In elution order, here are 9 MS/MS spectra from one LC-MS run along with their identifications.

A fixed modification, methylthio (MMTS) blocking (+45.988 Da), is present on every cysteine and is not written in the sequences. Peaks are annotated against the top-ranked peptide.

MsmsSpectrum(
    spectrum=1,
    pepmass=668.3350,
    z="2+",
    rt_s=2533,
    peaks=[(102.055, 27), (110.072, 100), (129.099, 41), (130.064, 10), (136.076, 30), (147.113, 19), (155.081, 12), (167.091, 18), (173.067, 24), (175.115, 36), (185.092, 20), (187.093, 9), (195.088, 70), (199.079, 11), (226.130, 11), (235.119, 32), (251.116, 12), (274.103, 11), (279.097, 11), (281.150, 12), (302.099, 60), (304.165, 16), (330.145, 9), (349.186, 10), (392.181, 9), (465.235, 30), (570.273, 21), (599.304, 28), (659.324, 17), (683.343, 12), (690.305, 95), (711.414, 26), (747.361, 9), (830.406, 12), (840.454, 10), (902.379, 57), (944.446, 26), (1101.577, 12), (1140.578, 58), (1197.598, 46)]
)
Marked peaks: 304.17 (y_2 +ER) | 570.27 (y_4 +HE) | 683.34 (y_5 +L) | 830.41 (y_6 +F) | 944.45 (y_7 +N) | 1140.58 (y_9 +PV) | 1197.60 (y_10 +G) | 599.30 (y_10++) | 195.09 (b_2 +HG) | 167.09 (a_2) | 659.32 (parent-NH3++) | 102.06 (imm(E)) | 110.07 (imm(H))
Proposed peptide: HGPVNFLHEER with an M+1 precursor
Probability: 0.99
Next best: none in contention

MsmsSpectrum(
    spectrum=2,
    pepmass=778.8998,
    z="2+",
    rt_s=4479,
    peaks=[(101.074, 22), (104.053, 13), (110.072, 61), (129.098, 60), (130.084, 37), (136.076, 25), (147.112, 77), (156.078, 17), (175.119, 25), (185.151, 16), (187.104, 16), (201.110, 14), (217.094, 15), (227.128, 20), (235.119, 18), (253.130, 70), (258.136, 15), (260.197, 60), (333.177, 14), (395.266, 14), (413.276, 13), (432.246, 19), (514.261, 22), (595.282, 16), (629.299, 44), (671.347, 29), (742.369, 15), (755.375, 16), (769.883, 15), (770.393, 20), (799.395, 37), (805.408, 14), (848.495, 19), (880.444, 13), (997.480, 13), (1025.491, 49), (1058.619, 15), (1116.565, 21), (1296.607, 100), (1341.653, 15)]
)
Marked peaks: 147.11 (y_1 +K) | 260.20 (y_2 +I) | 432.25 (y_4 +GD) | 514.26 (b_4) | 742.37 (b_6 +DL) | 799.40 (b_7 +G) | 1025.49 (b_9 +PE) | 1296.61 (b_12 +VGD) | 130.08 (y_1-NH3) | 769.88 (parent-NH3++)
Proposed peptide: REIDDLGPEVGDIK with an M+1 precursor
Probability: 0.99
Next best: none in contention

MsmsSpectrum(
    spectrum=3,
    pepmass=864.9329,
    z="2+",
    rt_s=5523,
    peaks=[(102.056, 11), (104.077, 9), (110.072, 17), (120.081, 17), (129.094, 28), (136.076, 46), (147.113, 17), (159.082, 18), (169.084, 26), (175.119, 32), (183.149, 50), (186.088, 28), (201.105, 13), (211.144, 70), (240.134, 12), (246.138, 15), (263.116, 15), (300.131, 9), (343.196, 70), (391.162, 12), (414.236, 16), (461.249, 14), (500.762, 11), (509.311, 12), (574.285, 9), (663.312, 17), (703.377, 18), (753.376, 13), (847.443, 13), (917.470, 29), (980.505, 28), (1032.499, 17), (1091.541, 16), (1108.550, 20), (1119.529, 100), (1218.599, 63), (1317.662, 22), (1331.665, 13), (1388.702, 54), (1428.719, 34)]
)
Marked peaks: 175.12 (y_1 +R) | 461.25 (y_5) | 703.38 (y_7 +LE) | 917.47 (y_9 +VD) | 1032.50 (y_10 +D) | 1119.53 (y_11 +S) | 1218.60 (y_12 +V) | 186.09 (b_2 +GQ) | 300.13 (b_3 +N) | 102.06 (imm(E))
Proposed peptide: GQNPLVSDVDLEAAGSR with an M+1 precursor
Probability: 0.99
Next best: none in contention

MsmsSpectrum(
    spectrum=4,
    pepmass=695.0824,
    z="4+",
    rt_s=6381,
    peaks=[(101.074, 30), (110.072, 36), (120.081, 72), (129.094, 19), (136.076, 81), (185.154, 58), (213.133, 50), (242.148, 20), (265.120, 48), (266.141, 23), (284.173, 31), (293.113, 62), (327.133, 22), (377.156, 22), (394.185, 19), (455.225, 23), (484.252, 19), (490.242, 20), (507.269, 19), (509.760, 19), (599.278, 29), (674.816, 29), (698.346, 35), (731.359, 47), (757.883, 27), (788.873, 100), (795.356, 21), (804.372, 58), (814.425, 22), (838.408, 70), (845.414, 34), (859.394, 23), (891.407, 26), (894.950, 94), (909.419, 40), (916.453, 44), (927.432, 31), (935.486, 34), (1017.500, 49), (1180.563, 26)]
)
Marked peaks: 284.17 (y_2 +HK) | 484.25 (y_4 +AE) | 599.28 (y_5 +D) | 698.35 (y_6 +V) | 845.41 (y_7 +F) | 916.45 (y_8 +A) | 1017.50 (y_9 +T) | 1180.56 (y_10 +Y) | 804.37 (y_14++) | 394.19 (b_3 +QHQ) | 507.27 (b_4 +I) | 927.43 (b_8) | 859.39 (y_15-H2O++) | 377.16 (b_3-NH3) | 490.24 (b_4-NH3) | 909.42 (b_8-H2O) | 242.15 (int(QI)) | 265.12 (int(TY)) | 327.13 (int(PDN)) | 110.07 (imm(H)) | 120.08 (imm(F)) | 136.08 (imm(Y))
Proposed peptide: QHQIFEGSLQPDNTYTAFVDAEHK with an M+2 precursor
Probability: 0.99
Next best: none in contention

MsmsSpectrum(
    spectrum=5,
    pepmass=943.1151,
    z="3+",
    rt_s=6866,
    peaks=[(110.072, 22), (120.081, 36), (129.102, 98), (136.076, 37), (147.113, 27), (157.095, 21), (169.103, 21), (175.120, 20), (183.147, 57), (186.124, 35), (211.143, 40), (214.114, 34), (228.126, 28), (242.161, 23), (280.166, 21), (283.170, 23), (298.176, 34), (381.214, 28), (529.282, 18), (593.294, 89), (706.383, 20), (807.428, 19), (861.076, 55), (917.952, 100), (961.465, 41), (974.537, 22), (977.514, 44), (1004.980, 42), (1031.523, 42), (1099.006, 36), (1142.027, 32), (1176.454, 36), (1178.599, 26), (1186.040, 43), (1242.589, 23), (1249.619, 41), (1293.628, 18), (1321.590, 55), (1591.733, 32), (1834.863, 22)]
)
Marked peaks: 147.11 (y_1 +K) | 381.21 (y_3 +FS) | 593.29 (y_5 +PD) | 706.38 (y_6 +L) | 807.43 (y_7 +T) | 1031.52 (y_9 +SH) | 1178.60 (y_10 +F) | 1249.62 (y_11 +A) | 1834.86 (y_18) | 917.95 (y_18++) | 961.47 (y_19++ +S) | 1004.98 (y_20++ +S) | 1099.01 (y_22++ +GM) | 1186.04 (y_24++ +SS) | 1242.59 (y_25++ +L) | 861.08 (y_26+++ +P) | 129.10 (y_1-H2O) | 183.15 (int(PL-CO)) | 211.14 (int(PL)) | 280.17 (int(SPL-H2O)) | 298.18 (int(SPL)) | 110.07 (imm(H)) | 120.08 (imm(F))
Proposed peptide: ASSPLSSGMSSPSSGSAVAFSHTLPDFSK with an M+1 precursor
Probability: 0.99
Next best: none in contention

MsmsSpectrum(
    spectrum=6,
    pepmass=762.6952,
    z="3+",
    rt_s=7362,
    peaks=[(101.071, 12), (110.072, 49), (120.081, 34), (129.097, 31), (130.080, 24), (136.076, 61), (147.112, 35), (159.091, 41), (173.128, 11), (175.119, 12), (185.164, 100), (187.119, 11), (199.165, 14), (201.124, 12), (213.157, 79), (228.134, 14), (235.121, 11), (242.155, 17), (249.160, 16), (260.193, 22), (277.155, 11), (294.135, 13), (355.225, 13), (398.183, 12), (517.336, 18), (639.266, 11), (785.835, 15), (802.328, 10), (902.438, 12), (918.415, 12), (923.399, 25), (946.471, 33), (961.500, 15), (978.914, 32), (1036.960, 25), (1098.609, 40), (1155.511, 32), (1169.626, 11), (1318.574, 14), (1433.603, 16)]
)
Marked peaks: 147.11 (y_1 +K) | 260.19 (y_2 +L) | 517.34 (y_5 +SGL) | 1155.51 (y_10) | 1318.57 (y_11 +Y) | 1433.60 (y_12 +D) | 785.84 (y_13++ +H) | 923.40 (y_16++ +GFA) | 1036.96 (y_18++ +VQ) | 213.16 (b_2 +VL) | 978.91 (y_17-NH3++) | 185.16 (a_2) | 228.13 (int(VQ)) | 101.07 (imm(Q)) | 110.07 (imm(H)) | 120.08 (imm(F)) | 136.08 (imm(Y))
Proposed peptide: VLVQGFAHDYPNCYDSGLLK with an M+1 precursor
Probability: 0.90
Next best: none in contention

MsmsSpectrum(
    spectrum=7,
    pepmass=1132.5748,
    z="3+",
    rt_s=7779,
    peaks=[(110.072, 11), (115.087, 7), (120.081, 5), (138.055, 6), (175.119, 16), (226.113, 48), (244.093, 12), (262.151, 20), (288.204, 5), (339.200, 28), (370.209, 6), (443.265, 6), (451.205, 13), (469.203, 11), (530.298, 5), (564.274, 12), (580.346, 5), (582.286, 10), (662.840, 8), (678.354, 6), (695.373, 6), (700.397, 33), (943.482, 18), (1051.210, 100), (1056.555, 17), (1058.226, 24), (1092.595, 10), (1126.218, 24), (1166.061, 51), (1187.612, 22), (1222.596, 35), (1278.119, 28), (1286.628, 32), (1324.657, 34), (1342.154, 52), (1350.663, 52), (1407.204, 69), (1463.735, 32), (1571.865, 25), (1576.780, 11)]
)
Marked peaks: 175.12 (y_1 +R) | 262.15 (y_2 +S) | 700.40 (y_6) | 943.48 (y_8 +NE) | 1056.56 (y_9 +L) | 1187.61 (y_10 +M) | 1324.66 (y_11 +H) | 662.84 (y_11++) | 1166.06 (y_19++) | 1222.60 (y_20++ +I) | 1286.63 (y_21++ +Q) | 1350.66 (y_22++ +Q) | 1407.20 (y_23++ +L) | 1463.74 (y_24++ +L) | 1051.21 (y_26+++ +PQ) | 244.09 (b_2 +EN) | 469.20 (b_4 +PQ) | 582.29 (b_5 +L) | 695.37 (b_6 +L) | 1278.12 (y_21-NH3++) | 1342.15 (y_22-NH3++) | 564.27 (b_5-H2O) | 678.35 (b_6-NH3) | 1126.22 (parent-H2O+++) | 339.20 (int(PQL)) | 370.21 (int(LQQ)) | 580.35 (int(PQLLQ)) | 110.07 (imm(H)) | 120.08 (imm(F))
Proposed peptide: ENPQLLQQISQHQEHFIHMLNEPVIESR with an M+1 precursor
Probability: 0.99
Next best: none in contention

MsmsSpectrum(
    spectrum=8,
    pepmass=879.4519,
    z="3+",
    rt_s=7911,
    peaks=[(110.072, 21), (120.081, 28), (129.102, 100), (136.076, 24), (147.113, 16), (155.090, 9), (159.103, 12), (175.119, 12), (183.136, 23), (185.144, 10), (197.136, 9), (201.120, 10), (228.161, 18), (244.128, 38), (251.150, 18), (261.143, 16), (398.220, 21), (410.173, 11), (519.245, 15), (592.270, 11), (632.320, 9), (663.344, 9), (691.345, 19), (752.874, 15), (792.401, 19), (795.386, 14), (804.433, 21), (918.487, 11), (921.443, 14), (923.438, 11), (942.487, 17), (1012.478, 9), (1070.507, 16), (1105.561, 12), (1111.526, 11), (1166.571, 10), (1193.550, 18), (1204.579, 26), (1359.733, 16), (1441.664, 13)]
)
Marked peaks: 147.11 (y_1 +K) | 519.25 (y_4 +EEN) | 632.32 (y_5 +I) | 795.39 (y_6 +Y) | 923.44 (y_7 +Q) | 1070.51 (y_8 +F) | 1441.66 (y_12) | 1204.58 (y_20++) | 918.49 (b_8) | 129.10 (y_1-H2O) | 244.13 (y_2-NH3) | 1166.57 (y_9-NH3) | 592.27 (int(PLEDH)) | 110.07 (imm(H)) | 120.08 (imm(F)) | 136.08 (imm(Y))
Proposed peptide: KVPLEDHVIYSGNLFQYIEENK with an M+1 precursor
Probability: 0.90
Next best: none in contention

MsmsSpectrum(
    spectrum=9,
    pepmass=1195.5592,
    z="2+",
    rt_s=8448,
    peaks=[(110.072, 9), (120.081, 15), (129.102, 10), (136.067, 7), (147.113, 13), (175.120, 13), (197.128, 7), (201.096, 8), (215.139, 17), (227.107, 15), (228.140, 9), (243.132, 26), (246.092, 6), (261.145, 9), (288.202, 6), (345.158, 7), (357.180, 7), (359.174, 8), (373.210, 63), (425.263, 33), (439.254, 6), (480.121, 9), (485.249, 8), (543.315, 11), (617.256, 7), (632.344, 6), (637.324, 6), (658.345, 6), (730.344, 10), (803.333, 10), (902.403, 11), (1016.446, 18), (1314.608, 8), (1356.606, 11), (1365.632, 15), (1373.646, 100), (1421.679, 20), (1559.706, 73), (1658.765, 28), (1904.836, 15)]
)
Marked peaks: 175.12 (y_1 +R) | 288.20 (y_2 +L) | 425.26 (y_3 +H) | 803.33 (y_6 +NCD) | 902.40 (y_7 +V) | 1016.45 (y_8 +N) | 1373.65 (y_11 +PFL) | 1559.71 (y_13 +GE) | 1658.77 (y_14 +V) | 243.13 (b_2 +LE) | 730.34 (b_6) | 1356.61 (y_11-NH3) | 215.14 (a_2) | 246.09 (int(NM)) | 345.16 (int(NMV)) | 357.18 (int(EIN)) | 359.17 (int(INM)) | 110.07 (imm(H)) | 120.08 (imm(F))
Proposed peptide: LEEINMVGEPFLNVNCDHLR with an M+2 precursor
Probability: 0.90
Next best: LEEIN[Deamidated]MVGEPFLNVNCDHLR with an M+1 precursor 0.05
Deamidation and a 13C precursor both add about 1 Da.

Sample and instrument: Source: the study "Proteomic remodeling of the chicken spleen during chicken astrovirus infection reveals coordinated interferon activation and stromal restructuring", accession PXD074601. The material is from Gallus gallus. Conditions of this sample: strain: specific-pathogen-free White Leghorn; material: spleen; time: 4 days post-infection. Proteolysis was carried out with trypsin. The mass spectrometer used for acquisition was Q Exactive.